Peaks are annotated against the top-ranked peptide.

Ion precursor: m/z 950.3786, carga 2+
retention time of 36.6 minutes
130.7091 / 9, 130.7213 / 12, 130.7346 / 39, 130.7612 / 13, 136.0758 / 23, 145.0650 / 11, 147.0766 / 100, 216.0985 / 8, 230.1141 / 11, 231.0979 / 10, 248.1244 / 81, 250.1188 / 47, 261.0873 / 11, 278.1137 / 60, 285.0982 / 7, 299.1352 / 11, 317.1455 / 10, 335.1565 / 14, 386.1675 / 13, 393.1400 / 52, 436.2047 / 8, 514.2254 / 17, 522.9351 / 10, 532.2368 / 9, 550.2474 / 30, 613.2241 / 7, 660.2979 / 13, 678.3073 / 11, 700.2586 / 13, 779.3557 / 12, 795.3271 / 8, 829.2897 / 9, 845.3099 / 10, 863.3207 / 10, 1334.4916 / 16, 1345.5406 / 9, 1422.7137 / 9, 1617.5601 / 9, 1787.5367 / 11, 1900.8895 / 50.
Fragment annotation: 136.0758 (Y immonium) | 147.0766 (y1) | 216.0985 (internal-NT) | 230.1141 (y2-H2O) | 231.0979 (y2-NH3) | 248.1244 (y2) | 250.1188 (a2) | 261.0873 (b2-NH3) | 278.1137 (b2) | 317.1455 (y3-H2O) | 335.1565 (y3) | 393.1400 (b3) | 436.2047 (y4) | 532.2368 (y6-H2O) | 550.2474 (y6) | 613.2241 (b5) | 660.2979 (y7-H2O) | 678.3073 (y7) | 700.2586 (b6) | 779.3557 (y8) | 845.3099 (b7-H2O) | 863.3207 (b7)
Interpretation: NYDYGSYSGNTQGGTSTQ (confidence 90%)
Modifications: none
Elemental formula: C78H110N22O34
Monoisotopic mass: 1898.7555 Da
Matched intensity: 68%
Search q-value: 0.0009
Protein match: Heterogeneous nuclear ribonucleoprotein U-like protein 1 (HNRNPUL1, Q9BUJ2)
Residues: 839-856
Species: Homo sapiens
Precursor neutral mass: 1898.743 Da
Residues whose order the peaks leave open: N1-Y2, Y4-G5, S8-N10

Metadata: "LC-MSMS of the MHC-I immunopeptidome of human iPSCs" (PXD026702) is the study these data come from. Origin (species): Homo sapiens. Proteolytic digestion was not part of the sample preparation. Acquisition instrument: Q Exactive HF.